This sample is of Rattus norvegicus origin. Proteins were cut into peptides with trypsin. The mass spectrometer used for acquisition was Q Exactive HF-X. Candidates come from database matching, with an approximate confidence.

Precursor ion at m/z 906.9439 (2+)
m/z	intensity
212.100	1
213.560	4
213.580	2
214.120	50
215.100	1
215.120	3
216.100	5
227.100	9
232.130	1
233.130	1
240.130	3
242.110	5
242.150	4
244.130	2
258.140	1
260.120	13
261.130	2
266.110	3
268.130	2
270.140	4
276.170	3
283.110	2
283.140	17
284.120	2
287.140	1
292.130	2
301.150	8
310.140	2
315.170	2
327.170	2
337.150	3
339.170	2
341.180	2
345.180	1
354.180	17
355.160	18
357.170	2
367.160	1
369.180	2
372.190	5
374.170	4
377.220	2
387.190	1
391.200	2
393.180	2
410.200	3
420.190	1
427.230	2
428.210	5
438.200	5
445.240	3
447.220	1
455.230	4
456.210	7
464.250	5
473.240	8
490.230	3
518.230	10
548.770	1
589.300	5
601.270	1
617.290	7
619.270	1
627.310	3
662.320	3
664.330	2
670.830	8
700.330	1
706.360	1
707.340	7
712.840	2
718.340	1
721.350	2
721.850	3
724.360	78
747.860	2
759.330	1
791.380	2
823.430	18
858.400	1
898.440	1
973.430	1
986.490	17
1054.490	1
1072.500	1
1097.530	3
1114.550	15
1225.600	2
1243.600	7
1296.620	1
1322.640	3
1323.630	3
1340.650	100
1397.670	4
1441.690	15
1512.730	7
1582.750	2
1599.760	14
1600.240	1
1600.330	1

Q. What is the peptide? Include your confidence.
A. NVSATPEQYVPYSTTR [firm, 99%]

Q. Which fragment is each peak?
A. b2 214.12, y2 276.17, b3-H2O 283.14, b3-NH3 284.12, int(QY) 292.13, b3 301.15, b4-H2O 354.18, b4-NH3 355.16, b4 372.19, y3 377.22, int(QYV) 391.20, a5 445.24, y4-NH3 447.22, b5-H2O 455.23, b5-NH3 456.21, y4 464.25, b5 473.24, y9-H2O 2+ 548.77, int(PEQYV) 617.29, y5 627.31, y11-NH3 2+ 662.32, y11 2+ 670.83, y6-H2O 706.36, y6-NH3 707.34, y12-NH3 2+ 712.84, y12 2+ 721.35, y12 2+ isotope 721.85, y6 724.36, y13-H2O 2+ 747.86, y14-H2O 2+ 791.38, y7 823.43, p-NH3 2+ 898.44, b9-NH3 973.43, y8 986.49, b10-NH3 1072.50, y9-NH3 1097.53, y9 1114.55, y10-H2O 1225.60, y10 1243.60, y11-H2O 1322.64, y11-NH3 1323.63, y11 1340.65, y12 1441.69, y13 1512.73, y14-NH3 1582.75, y14 1599.76